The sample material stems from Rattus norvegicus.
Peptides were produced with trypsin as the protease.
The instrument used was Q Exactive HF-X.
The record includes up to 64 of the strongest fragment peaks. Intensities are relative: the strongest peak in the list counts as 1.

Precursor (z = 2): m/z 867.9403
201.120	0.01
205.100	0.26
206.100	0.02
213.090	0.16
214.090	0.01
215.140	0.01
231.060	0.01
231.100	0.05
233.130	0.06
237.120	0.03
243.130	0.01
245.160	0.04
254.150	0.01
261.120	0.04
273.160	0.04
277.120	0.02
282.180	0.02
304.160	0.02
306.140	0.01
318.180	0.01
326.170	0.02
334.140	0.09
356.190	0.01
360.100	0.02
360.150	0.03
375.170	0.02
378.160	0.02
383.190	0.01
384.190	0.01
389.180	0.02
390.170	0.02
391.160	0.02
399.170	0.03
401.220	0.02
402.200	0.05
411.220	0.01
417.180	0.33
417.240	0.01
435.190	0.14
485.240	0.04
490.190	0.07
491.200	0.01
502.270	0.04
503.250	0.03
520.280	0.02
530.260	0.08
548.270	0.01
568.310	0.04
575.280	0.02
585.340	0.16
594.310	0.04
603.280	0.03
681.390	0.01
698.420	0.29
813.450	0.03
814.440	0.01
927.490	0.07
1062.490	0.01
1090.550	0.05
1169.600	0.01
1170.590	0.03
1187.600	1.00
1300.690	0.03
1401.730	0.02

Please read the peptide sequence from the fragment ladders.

The precursor at m/z 867.9403 with charge 2+ has a neutral mass of 1733.866 Da.

y series from the C-terminal end, starting value H2O + H+ (19.018):
y2 304.160: +285.142 = possibly E + R, or V + W (order not shown)
y3 417.240: +113.080 = L/I
y5 585.340: +168.100 = possibly A + P (order not shown)
y6 698.420: +113.080 = L/I
y7 813.450: +115.030 = D
y8 927.490: +114.040 = N
y9 1090.550: +163.060 = Y
y10 1187.600: +97.050 = P
y11 1300.690: +113.090 = L/I
y12 1401.730: +101.040 = T
Subtract the last y ion from the whole peptide (MH+): 333.14 = possibly F + W (order not shown)

b series read N-terminus first; origin at a proton (1.007):
b2 205.100: +204.093 = possibly F + G (order not shown)
b3 334.140: +129.040 = E
b4 435.190: +101.050 = T
b5 548.270: +113.080 = L/I

Result: [204.093 Da]ETLPYNDL[168.100 Da]L[285.142 Da], incomplete where a mass is shown. I and L are not distinguished.

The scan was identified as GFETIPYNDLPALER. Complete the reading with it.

GF weighs 204.090, for the gap of 204.093.
PA weighs 168.090, for the gap of 168.100.
ER weighs 285.144, for the gap of 285.142.
Peptide mass: 1733.862 Da (calculated).

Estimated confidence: 99%
Fragment assignments: {"b2+": 205.100, "internal TI": 215.140, "internal ET": 231.100, "internal FE": 277.120, "internal LPA": 282.180, "y2+": 304.160, "a3+": 306.140, "internal DLP": 326.170, "b3+": 334.140, "b4-H2O+": 417.180, "y3+": 417.240, "b4+": 435.190, "internal PYND": 490.190, "a5+": 520.280, "b5-H2O+": 530.260, "b5+": 548.270, "y5-NH3+": 568.310, "y5+": 585.340, "y10++": 594.310, "internal PYNDL": 603.280, "y6-NH3+": 681.390, "y6+": 698.420, "y7+": 813.450, "y8+": 927.490, "y9+": 1090.550, "y10-H2O+": 1169.600, "y10-NH3+": 1170.590, "y10+": 1187.600, "y11+": 1300.690, "y12+": 1401.730}